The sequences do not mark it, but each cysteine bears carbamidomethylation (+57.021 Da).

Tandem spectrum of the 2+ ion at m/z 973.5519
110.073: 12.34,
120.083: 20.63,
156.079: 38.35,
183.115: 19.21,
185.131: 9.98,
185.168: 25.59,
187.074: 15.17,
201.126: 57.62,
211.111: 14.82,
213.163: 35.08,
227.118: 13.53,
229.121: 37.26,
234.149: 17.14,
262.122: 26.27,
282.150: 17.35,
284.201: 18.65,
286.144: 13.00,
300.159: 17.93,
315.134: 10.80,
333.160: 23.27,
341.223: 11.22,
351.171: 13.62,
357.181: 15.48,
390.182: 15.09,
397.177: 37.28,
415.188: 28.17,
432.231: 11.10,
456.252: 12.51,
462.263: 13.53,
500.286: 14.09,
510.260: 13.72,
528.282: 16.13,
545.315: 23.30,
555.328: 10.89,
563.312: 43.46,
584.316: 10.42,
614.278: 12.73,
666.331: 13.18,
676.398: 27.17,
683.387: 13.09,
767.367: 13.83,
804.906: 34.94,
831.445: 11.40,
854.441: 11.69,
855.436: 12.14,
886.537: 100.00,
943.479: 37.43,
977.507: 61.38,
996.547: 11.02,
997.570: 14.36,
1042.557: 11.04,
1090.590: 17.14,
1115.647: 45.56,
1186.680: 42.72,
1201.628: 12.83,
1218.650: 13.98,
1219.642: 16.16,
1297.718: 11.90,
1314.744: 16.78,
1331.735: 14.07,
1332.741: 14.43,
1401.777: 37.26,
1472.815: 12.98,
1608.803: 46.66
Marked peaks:
mz,ion
120.083,imm(F)
185.168,a2
213.163,b2
234.149,y2
333.160,internal FNA
432.231,internal VFNA
462.263,y4
545.315,b5
563.312,y5
676.398,y6
831.445,b8
886.537,y8
997.570,y9-NH3
1115.647,y10
1186.680,y11
1297.718,y12-NH3
1314.744,y12
1401.777,y13
1472.815,y14
Putative peptide: LVFNASQATQPIITDLSK, probability 99%
PTMs: none; Error: +19.1 ppm; Cleavages seen: 11 of 17; Observed mass: 1945.089 Da; Residues the ladder does not order: L1-V2, F3-N4, T9-Q10, P11-I12, D15-L16, S17-K18
Apparently also in the isolation window: LDANAGAIQLPIGAEDTFK/2 at m/z 972.53, with b2 229.121, b3 300.159, y4 510.260, y7 767.367, y9 977.507, y10 1090.590, y11 1218.650, y12 1331.735

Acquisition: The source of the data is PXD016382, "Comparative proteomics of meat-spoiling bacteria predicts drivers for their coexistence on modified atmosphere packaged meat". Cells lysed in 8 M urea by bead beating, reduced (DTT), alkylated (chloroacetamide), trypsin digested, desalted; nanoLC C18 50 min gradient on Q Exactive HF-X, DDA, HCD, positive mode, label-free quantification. The protein sample was treated with trypsin for digestion. Fragmentation was carried out by HCD, with Q Exactive HF-X as the instrument.